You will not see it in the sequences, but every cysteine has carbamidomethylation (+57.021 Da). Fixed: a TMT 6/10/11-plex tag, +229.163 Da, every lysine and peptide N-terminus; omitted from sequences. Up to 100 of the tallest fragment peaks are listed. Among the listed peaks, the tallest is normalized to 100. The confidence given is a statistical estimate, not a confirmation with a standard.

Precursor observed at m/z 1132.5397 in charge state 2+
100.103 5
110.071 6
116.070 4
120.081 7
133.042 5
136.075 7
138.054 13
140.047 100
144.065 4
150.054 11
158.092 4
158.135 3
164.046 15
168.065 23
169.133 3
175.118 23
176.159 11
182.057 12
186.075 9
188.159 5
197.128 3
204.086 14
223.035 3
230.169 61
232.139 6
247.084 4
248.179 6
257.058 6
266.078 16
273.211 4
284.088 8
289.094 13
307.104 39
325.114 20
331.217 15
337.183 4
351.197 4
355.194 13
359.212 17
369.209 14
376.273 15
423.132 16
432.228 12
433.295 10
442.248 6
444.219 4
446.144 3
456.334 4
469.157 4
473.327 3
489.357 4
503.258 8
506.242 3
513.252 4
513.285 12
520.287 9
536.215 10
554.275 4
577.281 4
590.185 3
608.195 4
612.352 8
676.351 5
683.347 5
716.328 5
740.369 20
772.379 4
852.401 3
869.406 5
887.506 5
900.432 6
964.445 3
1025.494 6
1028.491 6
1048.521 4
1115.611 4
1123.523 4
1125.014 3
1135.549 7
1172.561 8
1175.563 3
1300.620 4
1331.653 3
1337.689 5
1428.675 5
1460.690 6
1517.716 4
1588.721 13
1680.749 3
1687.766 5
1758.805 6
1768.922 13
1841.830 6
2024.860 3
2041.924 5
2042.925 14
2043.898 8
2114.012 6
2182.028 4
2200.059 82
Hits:
1. EM(+15.99)AVCQQFGVEGYPTFR: confident
Elemental formula: C97[13C]4H151N24[15N]O30S2
Species: Nematostella vectensis
Neutral mass: 2263.065 Da
Order not shown by the fragments: G9-V10, T15-F16
What each peak is: cleaved tag 230.169, y1 175.118, y6 740.369, b1 359.212, a1 331.217, y13 1588.721, b3-CH4SO 513.285, y4 520.287, y10 1172.561, b4-CH4SO 612.352, y4-NH3 503.258, Y immonium 136.075, F immonium 120.081, y9 1025.494, y15 1758.805, b2-CH4SO 442.248, b14 1841.830, b7-CH4SO 1028.491, b6-CH4SO 900.432, b11-CH4SO 1460.690, y12 1428.675, y7 869.406, y14 1687.766, b4 676.351, y5 683.347, C(cam) immonium 133.042, y1-NH3 158.092, b12-CH4SO 1517.716, y11 1300.620, y9++ 513.252, b3 577.281, parent-H2O++ 1123.523, b5-CH4SO 772.379, b8-CH4SO 1175.563, b2 506.242, b6 964.445, b10-CH4SO 1331.653

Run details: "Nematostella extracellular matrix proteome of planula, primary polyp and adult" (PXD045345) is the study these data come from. Taxon: Nematostella vectensis. Sample conditions: material: decellularized mesoglea (extracellular matrix). The digesting enzyme was trypsin. What were the spectra measured on? Q Exactive.